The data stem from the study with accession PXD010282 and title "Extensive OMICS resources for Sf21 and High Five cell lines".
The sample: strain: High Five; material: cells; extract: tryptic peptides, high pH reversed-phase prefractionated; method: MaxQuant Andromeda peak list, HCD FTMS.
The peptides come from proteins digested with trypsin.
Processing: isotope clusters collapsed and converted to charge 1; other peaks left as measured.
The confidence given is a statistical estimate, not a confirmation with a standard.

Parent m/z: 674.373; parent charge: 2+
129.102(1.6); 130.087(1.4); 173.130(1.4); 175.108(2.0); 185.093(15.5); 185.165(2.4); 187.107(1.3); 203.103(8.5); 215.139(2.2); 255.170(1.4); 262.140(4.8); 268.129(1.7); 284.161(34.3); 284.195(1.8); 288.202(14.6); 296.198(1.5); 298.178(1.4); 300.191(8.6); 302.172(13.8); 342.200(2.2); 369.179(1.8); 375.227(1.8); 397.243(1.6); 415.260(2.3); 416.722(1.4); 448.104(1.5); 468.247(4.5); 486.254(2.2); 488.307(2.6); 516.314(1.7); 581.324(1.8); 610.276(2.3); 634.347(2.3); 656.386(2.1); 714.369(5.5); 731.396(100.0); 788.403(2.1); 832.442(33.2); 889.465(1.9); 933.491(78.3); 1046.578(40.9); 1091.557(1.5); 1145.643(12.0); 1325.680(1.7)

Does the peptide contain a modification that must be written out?
No, nothing to report.

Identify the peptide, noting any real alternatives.
* TTVITTPPAHGPR	99%

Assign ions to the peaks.
| m/z | ion |
|---|---|
| 634.35 | y6+ |
| 731.40 | y7+ |
| 832.44 | y8+ |
| 416.72 | y8++ |
| 933.49 | y9+ |
| 1046.58 | y10+ |
| 1145.64 | y11+ |
| 203.10 | b2+ |
| 302.17 | b3+ |
| 415.26 | b4+ |
| 714.37 | y7-NH3+ |
| 185.09 | b2-H2O+ |
| 284.16 | b3-H2O+ |
| 397.24 | b4-H2O+ |
| 175.11 | a2+ |
| 215.14 | IT internal |

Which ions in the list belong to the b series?
b2, b3 and b4.

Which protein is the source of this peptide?
Lipopolysaccharide-induced tumor necrosis factor-alpha factor homolog (LOC113492649, A0A7E5VCL4, Trichoplusia ni), residues 48 to 60.

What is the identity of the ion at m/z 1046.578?
The peak at m/z 1046.578 comes from y10+, that is, the last 10 residues (ITTPPAHGPR), charge 1+.